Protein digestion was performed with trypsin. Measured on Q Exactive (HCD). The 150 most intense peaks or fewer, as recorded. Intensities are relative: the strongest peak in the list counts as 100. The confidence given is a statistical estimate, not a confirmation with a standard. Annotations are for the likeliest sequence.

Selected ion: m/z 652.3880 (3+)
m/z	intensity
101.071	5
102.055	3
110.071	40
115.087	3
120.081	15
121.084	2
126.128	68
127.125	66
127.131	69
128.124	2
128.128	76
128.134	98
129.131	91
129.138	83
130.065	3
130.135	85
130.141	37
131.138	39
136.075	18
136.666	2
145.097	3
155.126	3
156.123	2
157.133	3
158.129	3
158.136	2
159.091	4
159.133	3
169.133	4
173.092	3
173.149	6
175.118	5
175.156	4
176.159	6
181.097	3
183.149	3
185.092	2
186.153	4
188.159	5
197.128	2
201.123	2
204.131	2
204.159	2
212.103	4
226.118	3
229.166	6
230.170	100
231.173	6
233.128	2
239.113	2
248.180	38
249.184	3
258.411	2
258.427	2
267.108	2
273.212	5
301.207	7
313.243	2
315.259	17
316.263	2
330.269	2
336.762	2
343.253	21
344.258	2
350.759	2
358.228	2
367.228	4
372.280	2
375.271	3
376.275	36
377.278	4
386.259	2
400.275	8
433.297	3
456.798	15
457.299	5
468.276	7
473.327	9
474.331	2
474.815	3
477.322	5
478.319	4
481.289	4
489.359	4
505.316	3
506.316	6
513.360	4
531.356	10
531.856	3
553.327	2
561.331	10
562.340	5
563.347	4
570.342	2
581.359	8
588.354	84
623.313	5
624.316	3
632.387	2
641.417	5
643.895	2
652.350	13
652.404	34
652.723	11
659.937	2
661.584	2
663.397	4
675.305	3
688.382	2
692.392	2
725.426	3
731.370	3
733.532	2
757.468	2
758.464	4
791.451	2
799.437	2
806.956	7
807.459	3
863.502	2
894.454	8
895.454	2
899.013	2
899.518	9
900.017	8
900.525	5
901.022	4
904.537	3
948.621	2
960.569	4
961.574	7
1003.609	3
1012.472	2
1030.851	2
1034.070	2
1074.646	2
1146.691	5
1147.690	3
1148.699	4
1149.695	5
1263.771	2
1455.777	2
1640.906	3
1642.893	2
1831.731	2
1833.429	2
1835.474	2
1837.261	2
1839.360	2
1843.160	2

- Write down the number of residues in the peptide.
  The peptide has 10 residues.

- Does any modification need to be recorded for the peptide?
  Yes. The peptide carries the following: a TMT 6/10/11-plex tag on the N-terminus, a TMT 6/10/11-plex tag on K9 and a TMT 6/10/11-plex tag on K10.

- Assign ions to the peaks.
  y1 +K[TMT6plex]	376.275
y2 +K[TMT6plex]	733.532
y4 +SQ	948.621
y4^2	474.815
y5^2 +L	531.356
y7 +SD	1263.771
y7^2	632.387
y8^2 +W	725.426
y9^2 +Y	806.956
b1 +[TMT6plex]-I	343.253
b2 +Y	506.316
b3 +W	692.392
b5 +SD	894.454
a1	315.259
a2	478.319
imm(Q)	101.071
imm(Y)	136.075
imm(W)	159.091
cleaved tag	230.170
reporter ion	126.128
reporter ion	127.125
reporter ion	127.131
reporter ion	128.124
reporter ion	128.128
reporter ion	128.134
reporter ion	129.131
reporter ion	129.138
reporter ion	130.135
reporter ion	130.141
reporter ion	131.138
cleaved tag 13C	231.173
a1 13C	316.263
b1 13C	344.258
y1 13C	377.278
y5^2 13C	531.856
y9^2 13C	807.459
b5 13C	895.454

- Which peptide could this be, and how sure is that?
    [TMT6plex]-IYWSDLSQK[TMT6plex]K[TMT6plex] (confidence 99%)

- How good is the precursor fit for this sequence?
  Calculated m/z: 652.3905; error: -3.8 ppm.

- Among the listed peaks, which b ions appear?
  b1, b2, b3 and b5.

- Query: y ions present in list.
  y1, y2, y4, y5, y7, y8 and y9.